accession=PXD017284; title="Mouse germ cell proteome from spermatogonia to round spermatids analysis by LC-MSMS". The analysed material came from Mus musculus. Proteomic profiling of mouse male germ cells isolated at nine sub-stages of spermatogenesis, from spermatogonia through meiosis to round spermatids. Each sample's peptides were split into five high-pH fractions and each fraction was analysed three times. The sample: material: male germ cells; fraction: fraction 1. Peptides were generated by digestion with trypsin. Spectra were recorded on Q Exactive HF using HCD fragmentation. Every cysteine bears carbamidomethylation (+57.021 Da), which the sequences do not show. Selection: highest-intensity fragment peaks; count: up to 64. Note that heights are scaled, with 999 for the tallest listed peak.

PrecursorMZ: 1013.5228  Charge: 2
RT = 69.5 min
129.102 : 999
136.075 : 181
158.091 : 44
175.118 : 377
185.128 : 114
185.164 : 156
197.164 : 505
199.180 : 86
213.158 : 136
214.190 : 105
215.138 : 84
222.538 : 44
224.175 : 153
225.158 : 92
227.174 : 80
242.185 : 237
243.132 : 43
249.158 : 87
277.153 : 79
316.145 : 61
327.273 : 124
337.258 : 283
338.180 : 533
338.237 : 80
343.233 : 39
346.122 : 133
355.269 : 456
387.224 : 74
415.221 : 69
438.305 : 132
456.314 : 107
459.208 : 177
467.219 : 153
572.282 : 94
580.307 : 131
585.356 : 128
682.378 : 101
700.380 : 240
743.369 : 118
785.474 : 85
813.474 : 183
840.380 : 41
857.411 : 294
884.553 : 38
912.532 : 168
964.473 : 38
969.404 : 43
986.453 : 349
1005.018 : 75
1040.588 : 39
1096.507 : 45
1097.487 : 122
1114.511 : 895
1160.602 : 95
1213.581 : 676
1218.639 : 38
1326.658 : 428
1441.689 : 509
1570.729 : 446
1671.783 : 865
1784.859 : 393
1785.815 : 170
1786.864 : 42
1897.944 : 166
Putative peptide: KLITEDLVQENYLEYR - confident
Elemental formula: C91H144N22O30
Mass error: -5.3 ppm
Cleavages seen: 15 of 15
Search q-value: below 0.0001
Source protein: MCG1035416 (mCG_1035416, A0ABJ3HKR0)
Position in protein: 241-256
Taxon: Mus musculus
Neutral mass: 2025.031 Da
What each peak is:
129.102 : 999 <none>
136.075 : 181 <Y immonium>
158.091 : 44 <y1-NH3>
175.118 : 377 <y1>
185.128 : 114 <none>
185.164 : 156 <int LV-CO>
197.164 : 505 <none>
199.180 : 86 <int LI-CO>
213.158 : 136 <int LV>
214.190 : 105 <a2>
215.138 : 84 <int IT>
222.538 : 44 <none>
224.175 : 153 <b2-H2O>
225.158 : 92 <b2-NH3>
227.174 : 80 <int LI>
242.185 : 237 <b2>
243.132 : 43 <int LE>
249.158 : 87 <int YL-CO>
277.153 : 79 <int YL>
316.145 : 61 <none>
327.273 : 124 <a3>
337.258 : 283 <b3-H2O>
338.180 : 533 <y2>
338.237 : 80 <none>
343.233 : 39 <none>
346.122 : 133 <int TED>
355.269 : 456 <b3>
387.224 : 74 <none>
415.221 : 69 <none>
438.305 : 132 <b4-H2O>
456.314 : 107 <b4>
459.208 : 177 <int ITED>
467.219 : 153 <y3>
572.282 : 94 <none>
580.307 : 131 <y4>
585.356 : 128 <b5>
682.378 : 101 <b6-H2O>
700.380 : 240 <b6>
743.369 : 118 <y5>
785.474 : 85 <a7>
813.474 : 183 <b7>
840.380 : 41 <y6-NH3>
857.411 : 294 <y6>
884.553 : 38 <none>
912.532 : 168 <b8>
964.473 : 38 <none>
969.404 : 43 <none>
986.453 : 349 <y7>
1005.018 : 75 <prec-NH3(2+)>
1040.588 : 39 <b9>
1096.507 : 45 <y8-H2O>
1097.487 : 122 <y8-NH3>
1114.511 : 895 <y8>
1160.602 : 95 <none>
1213.581 : 676 <y9>
1218.639 : 38 <none>
1326.658 : 428 <y10>
1441.689 : 509 <y11>
1570.729 : 446 <y12>
1671.783 : 865 <y13>
1784.859 : 393 <y14>
1785.815 : 170 <none>
1786.864 : 42 <none>
1897.944 : 166 <y15>